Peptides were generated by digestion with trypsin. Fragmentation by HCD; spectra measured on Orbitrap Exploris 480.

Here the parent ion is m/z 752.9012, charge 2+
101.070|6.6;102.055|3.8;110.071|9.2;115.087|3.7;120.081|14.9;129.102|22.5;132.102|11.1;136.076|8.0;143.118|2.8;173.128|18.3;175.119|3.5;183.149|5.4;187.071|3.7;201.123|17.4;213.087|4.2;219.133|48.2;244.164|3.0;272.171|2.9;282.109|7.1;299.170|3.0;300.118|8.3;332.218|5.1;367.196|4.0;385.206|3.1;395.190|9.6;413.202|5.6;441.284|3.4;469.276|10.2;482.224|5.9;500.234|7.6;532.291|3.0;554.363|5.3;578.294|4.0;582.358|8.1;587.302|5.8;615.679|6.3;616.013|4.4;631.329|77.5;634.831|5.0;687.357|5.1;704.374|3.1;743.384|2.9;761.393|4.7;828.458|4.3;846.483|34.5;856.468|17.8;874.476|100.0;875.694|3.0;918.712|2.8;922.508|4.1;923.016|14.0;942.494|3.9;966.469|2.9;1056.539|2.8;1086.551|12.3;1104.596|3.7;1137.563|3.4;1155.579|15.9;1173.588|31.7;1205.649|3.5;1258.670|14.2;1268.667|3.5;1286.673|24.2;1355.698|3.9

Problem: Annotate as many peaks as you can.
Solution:
132.102	y1 +I
219.133	y2 +S
332.218	y3 +I
631.329	y6 +PN[+0.9840]S
1104.596	y10
1205.649	y11 +T
187.071	b2 +EG
704.374	b6
761.393	b7 +G
874.476	b8 +I
1086.551	b10 +PN[+0.9840]
1173.588	b11 +S
587.302	b11++
1286.673	b12 +I
687.357	b13++ +S
201.123	y2-H2O
743.384	b7-H2O
856.468	b8-H2O
1155.579	b11-H2O
578.294	b11-H2O++
1268.667	b12-H2O
634.831	b12-H2O++
1355.698	b13-H2O
102.055	a1
846.483	a8
1258.670	a12
213.087	internal PN[+0.9840]
282.109	internal PN[+0.9840]S-H2O
300.118	internal PN[+0.9840]S
413.202	internal IPN[+0.9840]S
500.234	internal PN[+0.9840]SIS
120.081	F immonium

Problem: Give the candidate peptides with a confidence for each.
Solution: EGLTFRGIPN[+0.9840]SISI
Posterior probability: 95%

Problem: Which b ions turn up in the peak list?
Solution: b2, b6, b7, b8, b10, b11, b12 and b13.

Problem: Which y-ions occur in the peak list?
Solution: y1, y2, y3, y6, y10 and y11.